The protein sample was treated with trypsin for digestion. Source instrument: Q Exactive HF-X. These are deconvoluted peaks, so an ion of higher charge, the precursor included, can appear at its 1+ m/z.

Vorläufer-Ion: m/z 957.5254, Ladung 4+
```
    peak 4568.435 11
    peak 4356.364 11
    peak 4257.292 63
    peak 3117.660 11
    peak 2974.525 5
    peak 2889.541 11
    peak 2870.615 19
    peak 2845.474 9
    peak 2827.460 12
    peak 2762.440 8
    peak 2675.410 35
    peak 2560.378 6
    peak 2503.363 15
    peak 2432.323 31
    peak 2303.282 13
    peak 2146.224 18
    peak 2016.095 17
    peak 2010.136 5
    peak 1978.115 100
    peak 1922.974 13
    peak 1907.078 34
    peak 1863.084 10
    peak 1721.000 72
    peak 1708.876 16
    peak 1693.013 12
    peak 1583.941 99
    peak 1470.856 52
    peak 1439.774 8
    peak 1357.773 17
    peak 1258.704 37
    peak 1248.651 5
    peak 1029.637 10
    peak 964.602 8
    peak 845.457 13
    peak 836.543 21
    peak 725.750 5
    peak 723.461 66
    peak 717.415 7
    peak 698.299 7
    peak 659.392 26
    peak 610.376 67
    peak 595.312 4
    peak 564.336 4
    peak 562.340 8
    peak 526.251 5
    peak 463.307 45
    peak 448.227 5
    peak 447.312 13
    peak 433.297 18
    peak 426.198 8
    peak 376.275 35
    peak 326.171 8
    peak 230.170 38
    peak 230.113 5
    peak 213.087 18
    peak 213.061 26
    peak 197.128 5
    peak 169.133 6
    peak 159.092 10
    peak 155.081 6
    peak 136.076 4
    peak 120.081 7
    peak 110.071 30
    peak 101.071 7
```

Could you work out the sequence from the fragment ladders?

At charge 4+, a precursor m/z of 957.5254 gives a neutral mass of 3826.072 Da.

Here is the y series, read from the C-terminus and starting from water plus a proton (19.018):
y1 376.275: +357.257 = K(+229.16)
y2 463.307: +87.032 = S
y3 610.376: +147.069 = F
y4 723.461: +113.085 = L/I
y5 836.543: +113.082 = L/I
y6 964.602: +128.059 = Q
From the last y ion to the whole peptide (MH+): 2862.48 = residues not identified by this step

Reading from the N-terminal end, the b series starts at a proton (1.007):
b(n) 1029.637: +1028.630 = residues not identified by this step
b(n) 1258.704: +229.067 = possibly D + N (order not shown)
b(n) 1357.773: +99.069 = V
b(n) 1470.856: +113.083 = L/I
b(n) 1583.941: +113.085 = L/I
b(n) 1721.000: +137.059 = H
b(n) 1907.078: +186.078 = W
b(n) 1978.115: +71.037 = A
b(n) 2303.282: +325.167 = residues not identified by this step
b(n) 2432.323: +129.041 = E
b(n) 2503.363: +71.040 = A
b(n) 2560.378: +57.015 = G
b(n) 2675.410: +115.032 = D
b(n) 2762.440: +87.030 = S

Given the precursor mass, the b ion at 2762.440 and the y ion at 964.602 break bonds that are 101.05 apart: T

So far the sequence reads <1028.630><229.067>VLLHWA<325.167>EAGDSTQLLFSK[+229.1629], with masses in place of the unread parts. Mass does not tell L from I, so L stands for either.

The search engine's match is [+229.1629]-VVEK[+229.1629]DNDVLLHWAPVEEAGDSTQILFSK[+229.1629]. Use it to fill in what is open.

[+229.1629]-VVEK[+229.1629]D weighs 1028.627, for the gap of 1028.630.
ND weighs 229.070, for the gap of 229.067.
PVE weighs 325.164, for the gap of 325.167.
Its calculated mass is 3826.076 Da, and the precursor gives 3826.072.

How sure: 99%
Fragment matches: {"imm. Q": 101.071, "imm. H": 110.071, "imm. F": 120.081, "imm. W": 159.092, "int(PV-CO)": 169.133, "int(PV)": 197.128, "int(TQ)": 230.113, "whole tag": 230.170, "int(PVE)": 326.171, "y1": 376.275, "y2": 463.307, "int(PVEEA)": 526.251, "y3": 610.376, "y4": 723.461, "y5": 836.543, "y6": 964.602, "b5": 1029.637, "b7": 1258.704, "b8": 1357.773, "b9": 1470.856, "b10": 1583.941, "a11": 1693.013, "b11": 1721.000, "b12": 1907.078, "b13": 1978.115, "b16": 2303.282, "b17": 2432.323, "b18": 2503.363, "b19": 2560.378, "b20": 2675.410, "b21": 2762.440, "b22-H2O": 2845.474, "b23-NH3": 2974.525}